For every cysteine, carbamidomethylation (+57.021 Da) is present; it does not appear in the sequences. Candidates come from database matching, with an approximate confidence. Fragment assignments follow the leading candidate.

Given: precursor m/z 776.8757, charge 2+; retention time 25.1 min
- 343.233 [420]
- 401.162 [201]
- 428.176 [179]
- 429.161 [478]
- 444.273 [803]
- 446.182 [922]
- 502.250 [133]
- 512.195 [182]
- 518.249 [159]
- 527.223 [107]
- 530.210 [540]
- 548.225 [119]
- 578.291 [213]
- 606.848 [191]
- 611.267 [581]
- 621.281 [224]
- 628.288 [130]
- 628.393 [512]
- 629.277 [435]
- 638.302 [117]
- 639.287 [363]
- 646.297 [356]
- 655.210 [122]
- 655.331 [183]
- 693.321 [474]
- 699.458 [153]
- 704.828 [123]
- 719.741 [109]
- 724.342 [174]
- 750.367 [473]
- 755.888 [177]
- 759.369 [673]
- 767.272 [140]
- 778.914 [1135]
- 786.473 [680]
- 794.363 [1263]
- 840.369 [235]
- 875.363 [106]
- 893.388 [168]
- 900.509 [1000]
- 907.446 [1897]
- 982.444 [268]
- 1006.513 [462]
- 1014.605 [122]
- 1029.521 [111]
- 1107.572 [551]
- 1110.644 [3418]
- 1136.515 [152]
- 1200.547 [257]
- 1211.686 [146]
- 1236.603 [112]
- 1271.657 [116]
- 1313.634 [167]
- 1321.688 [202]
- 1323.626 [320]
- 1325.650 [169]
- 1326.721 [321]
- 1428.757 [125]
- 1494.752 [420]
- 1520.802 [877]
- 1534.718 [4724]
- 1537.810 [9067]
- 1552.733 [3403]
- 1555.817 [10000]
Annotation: y6 = 578.291, y7 = 693.321, y8 = 794.363, y9 = 907.446, y10 = 1006.513, y12 = 1236.603, y13 = 1323.626, b4 = 446.182, b6 = 646.297, b4-H2O = 428.176, b4-NH3 = 429.161, b6-H2O = 628.288, b6-NH3 = 629.277, precursor = 1552.733
Call: QTSETVLTDASAAMK
Probability: 99%
PTMs: none
Molecular formula: C63H109N17O26S
Precursor error: -5.3 ppm
Share of listed intensity explained: 20%
From protein: Mitochondrial 2-oxoglutarate/malate carrier protein (PDIGIT_LOCUS5249, A0A9W4UAR2)
Protein positions: 21-35
Measured neutral mass: 1551.737 Da
Stretches of unproven order: Q1-T2, A10-K15

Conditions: The sample under study is from Periconia digitata. Experimental condition: strain: Y3 (CNCM I-4278); material: mycelium. Digested with trypsin. Instrument = timsTOF Pro.